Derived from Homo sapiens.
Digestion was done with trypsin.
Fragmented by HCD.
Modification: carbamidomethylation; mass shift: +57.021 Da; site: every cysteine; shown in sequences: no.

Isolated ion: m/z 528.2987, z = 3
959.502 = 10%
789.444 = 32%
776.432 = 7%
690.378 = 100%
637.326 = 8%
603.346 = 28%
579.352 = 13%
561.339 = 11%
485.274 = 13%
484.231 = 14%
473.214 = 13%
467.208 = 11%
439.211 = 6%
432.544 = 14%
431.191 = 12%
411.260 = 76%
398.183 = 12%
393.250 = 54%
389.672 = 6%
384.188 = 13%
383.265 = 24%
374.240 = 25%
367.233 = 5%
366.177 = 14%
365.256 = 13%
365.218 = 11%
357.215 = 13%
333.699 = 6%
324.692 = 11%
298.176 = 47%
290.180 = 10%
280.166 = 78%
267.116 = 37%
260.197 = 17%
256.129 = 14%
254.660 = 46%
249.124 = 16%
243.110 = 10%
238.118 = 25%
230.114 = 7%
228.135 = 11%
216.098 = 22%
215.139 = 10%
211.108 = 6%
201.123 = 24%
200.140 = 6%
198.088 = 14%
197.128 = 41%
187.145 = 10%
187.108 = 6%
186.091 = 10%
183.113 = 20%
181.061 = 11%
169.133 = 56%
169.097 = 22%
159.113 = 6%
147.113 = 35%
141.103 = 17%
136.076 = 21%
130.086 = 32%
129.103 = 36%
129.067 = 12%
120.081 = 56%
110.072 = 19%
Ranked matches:
  PVTIPASQVSTQNLK: 0.99
Modifications: none | Chemical formula: C69H119N19O23 | Precursor mass error: +1.0 ppm | Intensity explained: 71% | Source protein: Cordon-bleu protein-like 1 (COBLL1, Q53SF7) | Residues: 955-969 | Organism: Homo sapiens | Measured neutral mass: 1581.874 Da
Assignments: 129.103: y1-H2O | 130.086: y1-NH3 | 141.103: int. PA-CO | 147.113: y1 | 159.113: int. VS-CO | 169.097: int. PA | 169.133: a2 | 183.113: int. VT-H2O | 187.108: int. VS | 187.145: int. TI-CO | 197.128: b2 | 198.088: int. SQ-H2O | 200.140: int. QV-CO | 201.123: int. VT | 215.139: int. TI | 216.098: int. SQ | 228.135: int. QV | 230.114: int. TQ | 238.118: int. PAS-H2O | 243.110: int. QN | 256.129: int. PAS | 260.197: y2 | 280.166: b3-H2O | 298.176: b3 | 357.215: y3-NH3 | 374.240: y3 | 383.265: a4 | 384.188: int. PASQ | 393.250: b4-H2O | 411.260: b4 | 431.191: int. STQN | 485.274: y4-NH3 | 561.339: b6-H2O | 579.352: b6 | 603.346: y5 | 690.378: y6 | 776.432: b8-H2O | 789.444: y7